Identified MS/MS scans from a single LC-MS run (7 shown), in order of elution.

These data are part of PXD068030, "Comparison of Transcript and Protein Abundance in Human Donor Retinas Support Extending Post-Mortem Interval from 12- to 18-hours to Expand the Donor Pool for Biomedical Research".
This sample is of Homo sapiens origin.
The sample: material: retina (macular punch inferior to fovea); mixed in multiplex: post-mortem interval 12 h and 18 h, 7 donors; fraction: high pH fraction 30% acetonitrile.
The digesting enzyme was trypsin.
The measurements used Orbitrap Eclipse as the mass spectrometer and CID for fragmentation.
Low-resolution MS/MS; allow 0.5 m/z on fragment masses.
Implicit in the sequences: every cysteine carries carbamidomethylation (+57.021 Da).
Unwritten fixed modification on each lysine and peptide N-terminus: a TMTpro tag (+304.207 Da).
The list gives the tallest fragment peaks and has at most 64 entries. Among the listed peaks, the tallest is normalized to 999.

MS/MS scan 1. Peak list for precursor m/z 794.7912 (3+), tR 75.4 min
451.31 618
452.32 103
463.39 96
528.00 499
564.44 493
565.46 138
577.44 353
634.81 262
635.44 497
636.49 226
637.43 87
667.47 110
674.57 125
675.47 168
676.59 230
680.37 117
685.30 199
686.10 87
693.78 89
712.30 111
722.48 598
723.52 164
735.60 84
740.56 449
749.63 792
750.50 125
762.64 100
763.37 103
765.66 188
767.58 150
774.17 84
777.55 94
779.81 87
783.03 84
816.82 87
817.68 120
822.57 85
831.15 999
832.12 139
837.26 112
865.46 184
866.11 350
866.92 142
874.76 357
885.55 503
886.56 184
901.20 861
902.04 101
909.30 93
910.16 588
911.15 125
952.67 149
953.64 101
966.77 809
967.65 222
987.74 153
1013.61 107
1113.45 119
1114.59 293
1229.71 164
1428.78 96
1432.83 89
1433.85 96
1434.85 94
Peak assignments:
451.31  y1
564.44  y2
635.44  y3
722.48  y4
885.55  y5
1013.61  y6
1114.59  y7
1229.71  y8
675.47  b4
463.39  b6^2
528.00  b7^2
577.44  b8^2
634.81  b9^2
685.30  b10^2
749.63  b11^2
831.15  b12^2
874.76  b13^2
910.16  b14^2
966.77  b15^2
676.59  b10-H2O^2
740.56  b11-H2O^2
865.46  b13-H2O^2
901.20  b14-H2O^2
452.32  y1+i
565.46  y2+i
636.49  y3+i
723.52  y4+i
886.56  y5+i
Proposed sequence: GISLLHEVDTQYSALK (0.99)
Formula: C95[13C]14H178N22[15N]4O32
Calculated monoisotopic mass: 2381.3452 Da
Precursor mass error: +2.8 ppm
Protein match: Cerebellar degeneration-related protein 2 (CDR2, Q01850)
Protein's organism: Homo sapiens

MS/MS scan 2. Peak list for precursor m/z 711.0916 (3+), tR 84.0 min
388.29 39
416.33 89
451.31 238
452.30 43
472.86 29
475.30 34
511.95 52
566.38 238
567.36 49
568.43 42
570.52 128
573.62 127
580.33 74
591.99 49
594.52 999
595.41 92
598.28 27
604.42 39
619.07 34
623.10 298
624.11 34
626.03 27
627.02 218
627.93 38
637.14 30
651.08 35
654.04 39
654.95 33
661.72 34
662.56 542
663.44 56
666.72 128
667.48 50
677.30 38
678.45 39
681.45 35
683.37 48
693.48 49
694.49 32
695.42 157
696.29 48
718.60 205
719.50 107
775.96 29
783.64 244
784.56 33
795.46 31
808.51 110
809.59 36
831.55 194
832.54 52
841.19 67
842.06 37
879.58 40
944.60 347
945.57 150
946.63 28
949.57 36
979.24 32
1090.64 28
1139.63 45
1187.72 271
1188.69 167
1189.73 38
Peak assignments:
1090.64  y9
1187.72  y10
594.52  y10^2
651.08  y11^2
475.30  b2
604.42  b3
718.60  b4
831.55  b5
416.33  b5^2
944.60  b6
808.51  b12^2
979.24  b15^2
719.50  b4+i
832.54  b5+i
945.57  b6+i
1188.69  y10+i
Proposed sequence: AVENLIPPVQHILLDR (0.99)
Formula: C91[13C]7H164N24[15N]2O26
Calculated monoisotopic mass: 2130.2486 Da
Precursor mass error: +2.1 ppm
Protein match: WD repeat-containing protein 7 (WDR7, Q9Y4E6)
Protein's organism: Homo sapiens

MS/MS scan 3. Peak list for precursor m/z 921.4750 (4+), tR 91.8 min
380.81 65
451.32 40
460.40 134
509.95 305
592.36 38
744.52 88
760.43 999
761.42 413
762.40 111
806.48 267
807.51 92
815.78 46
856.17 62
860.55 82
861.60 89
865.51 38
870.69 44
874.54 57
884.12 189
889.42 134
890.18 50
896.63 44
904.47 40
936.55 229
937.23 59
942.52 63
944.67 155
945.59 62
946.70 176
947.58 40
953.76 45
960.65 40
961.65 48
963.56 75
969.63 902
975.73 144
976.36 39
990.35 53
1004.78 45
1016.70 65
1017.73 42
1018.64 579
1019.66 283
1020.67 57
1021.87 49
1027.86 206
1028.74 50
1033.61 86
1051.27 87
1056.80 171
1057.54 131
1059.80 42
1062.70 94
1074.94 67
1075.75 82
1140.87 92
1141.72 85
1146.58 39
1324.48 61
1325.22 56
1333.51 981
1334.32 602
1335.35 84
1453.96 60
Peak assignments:
592.36  y5
760.43  y7
380.81  y7^2
896.63  y17^2
1059.80  y21^2
1333.51  y26^2
806.48  b5
1018.64  b7
509.95  b7^2
861.60  b14^2
990.35  b17^2
1140.87  b20^2
1057.54  y10-NH3
1016.70  b18-H2O^2
460.40  b6^2 or b2-NH3
946.70  b16^2 or y9
761.42  y7+i
807.51  b5+i
1019.66  b7+i
Proposed sequence: ATLTDLVPGTEYGVGISAVMNSQQSVPATMNAR (0.90)
Formula: C151[13C]7H261N41[15N]2O53S2
Calculated monoisotopic mass: 3681.8667 Da
Precursor mass error: +1.1 ppm
Protein match: Tenascin-R (TNR, Q92752)
Protein's organism: Homo sapiens

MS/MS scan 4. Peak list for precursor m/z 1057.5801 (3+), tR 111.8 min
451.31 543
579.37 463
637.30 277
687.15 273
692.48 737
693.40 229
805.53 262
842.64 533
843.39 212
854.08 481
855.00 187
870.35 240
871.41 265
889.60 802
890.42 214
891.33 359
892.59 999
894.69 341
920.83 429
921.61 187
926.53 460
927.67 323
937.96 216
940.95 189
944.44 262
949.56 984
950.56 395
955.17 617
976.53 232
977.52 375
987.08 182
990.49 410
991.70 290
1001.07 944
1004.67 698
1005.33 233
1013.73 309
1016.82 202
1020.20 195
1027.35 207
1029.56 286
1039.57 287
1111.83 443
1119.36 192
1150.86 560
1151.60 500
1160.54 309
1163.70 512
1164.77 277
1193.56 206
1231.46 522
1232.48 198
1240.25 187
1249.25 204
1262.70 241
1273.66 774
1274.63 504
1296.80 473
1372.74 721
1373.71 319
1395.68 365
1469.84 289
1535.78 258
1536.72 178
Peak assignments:
451.31  y1
579.37  y2
692.48  y3
805.53  y4
892.59  y5
949.56  y6
1163.70  y8
891.33  b5
990.49  b6
1160.54  b8
1273.66  b9
1372.74  b10
1535.78  b11
854.08  b13^2
889.60  b14^2
955.17  b15^2
1004.67  b16^2
1111.83  b18^2
1240.25  b21^2
1296.80  b22^2
1029.56  b7-H2O
693.40  y3+i
950.56  y6+i
1164.77  y8+i
1274.63  b9+i
1373.71  b10+i
1536.72  b11+i
Proposed sequence: DVEENVGLIVYNGAMVDVGSLLQK (0.99)
Formula: C128[13C]14H234N30[15N]4O44S
Calculated monoisotopic mass: 3169.7190 Da
Precursor mass error: -0.2 ppm
Protein match: Cell division cycle and apoptosis regulator protein 1 (CCAR1, Q8IX12)
Protein's organism: Homo sapiens

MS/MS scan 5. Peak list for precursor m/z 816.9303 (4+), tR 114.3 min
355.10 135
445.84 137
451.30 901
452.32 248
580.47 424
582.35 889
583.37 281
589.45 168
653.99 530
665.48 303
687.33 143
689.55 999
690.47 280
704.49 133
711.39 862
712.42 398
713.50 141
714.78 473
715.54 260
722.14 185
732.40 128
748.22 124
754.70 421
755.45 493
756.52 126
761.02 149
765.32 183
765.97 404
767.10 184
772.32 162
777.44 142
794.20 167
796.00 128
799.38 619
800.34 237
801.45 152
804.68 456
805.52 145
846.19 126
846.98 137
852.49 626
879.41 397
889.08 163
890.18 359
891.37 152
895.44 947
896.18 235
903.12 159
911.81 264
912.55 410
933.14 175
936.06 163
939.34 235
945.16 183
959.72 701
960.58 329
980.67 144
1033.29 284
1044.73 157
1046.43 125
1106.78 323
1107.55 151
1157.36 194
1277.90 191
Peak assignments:
451.30  y1
582.35  y2
711.39  y3
665.48  y8^2
722.14  y9^2
879.41  y12^2
1044.73  y15^2
777.44  b4
754.70  b11^2
804.68  b12^2
911.81  b14^2
1033.29  b16^2
1106.78  b17^2
1157.36  b18^2
1277.90  b20^2
903.12  b14-H2O^2
959.72  b15-H2O^2
452.32  y1+i
583.37  y2+i
712.42  y3+i
Proposed sequence: TENQISSLEAMVQSIEFTQIEMK (0.90)
Formula: C129[13C]14H236N30[15N]4O47S2
Calculated monoisotopic mass: 3263.6915 Da
Precursor mass error: +0.2 ppm
Protein match: Charged multivesicular body protein 6 (CHMP6, Q96FZ7)
Protein's organism: Homo sapiens

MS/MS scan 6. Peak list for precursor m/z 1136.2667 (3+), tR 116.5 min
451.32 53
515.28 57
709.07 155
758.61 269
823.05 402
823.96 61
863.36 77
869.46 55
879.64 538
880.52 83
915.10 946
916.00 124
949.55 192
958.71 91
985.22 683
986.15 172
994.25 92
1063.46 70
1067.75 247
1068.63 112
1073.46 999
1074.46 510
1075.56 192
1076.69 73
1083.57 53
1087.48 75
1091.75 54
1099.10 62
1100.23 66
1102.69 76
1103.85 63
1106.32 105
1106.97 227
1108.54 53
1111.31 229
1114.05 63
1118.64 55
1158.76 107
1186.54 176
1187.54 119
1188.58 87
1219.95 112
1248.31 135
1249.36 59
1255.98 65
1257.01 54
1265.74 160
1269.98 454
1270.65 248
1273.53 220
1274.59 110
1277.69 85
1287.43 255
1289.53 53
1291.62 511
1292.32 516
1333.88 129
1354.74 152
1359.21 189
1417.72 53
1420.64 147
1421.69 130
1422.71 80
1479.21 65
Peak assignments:
863.36  y7
1073.46  y9
1186.54  y10
1273.53  y11
1420.64  y12
709.07  b11^2
823.05  b13^2
879.64  b14^2
915.10  b15^2
958.71  b16^2
994.25  b17^2
1067.75  b18^2
1111.31  b19^2
949.55  b16-H2O^2
985.22  b17-H2O^2
1158.76  b20-H2O^2
1074.46  y9+i
1187.54  y10+i
1274.59  y11+i
1421.69  y12+i
Proposed sequence: VSNSPSQAIEVVELASAFSLPICEGLTQR (0.90)
Formula: C142[13C]7H245N37[15N]2O49S
Calculated monoisotopic mass: 3405.7775 Da
Precursor mass error: +0.2 ppm
Protein match: Small ribosomal subunit protein mS39 (PTCD3, Q96EY7)
Protein's organism: Homo sapiens

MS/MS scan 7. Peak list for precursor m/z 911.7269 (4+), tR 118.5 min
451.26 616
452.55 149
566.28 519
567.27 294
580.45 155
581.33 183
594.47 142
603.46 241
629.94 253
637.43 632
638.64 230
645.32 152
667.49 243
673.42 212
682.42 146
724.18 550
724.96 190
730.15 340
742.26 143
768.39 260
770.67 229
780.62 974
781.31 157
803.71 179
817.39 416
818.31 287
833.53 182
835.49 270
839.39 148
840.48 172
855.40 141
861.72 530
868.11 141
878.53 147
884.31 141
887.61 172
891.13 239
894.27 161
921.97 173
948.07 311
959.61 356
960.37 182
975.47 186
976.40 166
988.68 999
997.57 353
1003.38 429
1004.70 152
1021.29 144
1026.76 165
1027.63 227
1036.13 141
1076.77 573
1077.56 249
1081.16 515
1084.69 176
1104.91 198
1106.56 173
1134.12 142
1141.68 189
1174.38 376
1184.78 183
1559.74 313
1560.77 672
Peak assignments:
451.26  y1
566.28  y2
637.43  y3
768.39  y4
1084.69  y16^2
1184.78  y18^2
833.53  b5
975.47  b7
868.11  b14^2
988.68  b16^2
1081.16  b18^2
1174.38  b19^2
Proposed sequence: STNLLAAETASLEEQLQGWGEVMLMADK (0.90)
Formula: C146[13C]14H261N35[15N]4O52S2
Calculated monoisotopic mass: 3642.8770 Da
Precursor mass error: +0.4 ppm
Protein match: ADP-ribosylation factor-like protein 6-interacting protein 1 (ARL6IP1, Q15041)
Protein's organism: Homo sapiens